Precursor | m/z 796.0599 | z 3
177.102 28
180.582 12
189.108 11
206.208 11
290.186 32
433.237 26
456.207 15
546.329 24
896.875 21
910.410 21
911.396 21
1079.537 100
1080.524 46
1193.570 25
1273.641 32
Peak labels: 433.24 = y5; 546.33 = y6; 1079.54 = y11; 910.41 = b8; 1080.52 = b10; 1193.57 = b11
Peptide: AH[Carbamidomethyl]DSQINSVAINPSGEYIATGGK (0.15); else [Carbamidomethyl]-AHDSQINSVAINPSGEYIATGGK (0.10); else AHD[Carbamidomethyl]SQINSVAINPSGEYIATGGK (0.10)
The doubt is over which residue is modified.

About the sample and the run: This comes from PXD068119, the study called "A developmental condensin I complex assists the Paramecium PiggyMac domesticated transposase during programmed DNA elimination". The sample originates from Paramecium tetraurelia. Proteolysis: trypsin. These spectra were measured on timsTOF Pro 2.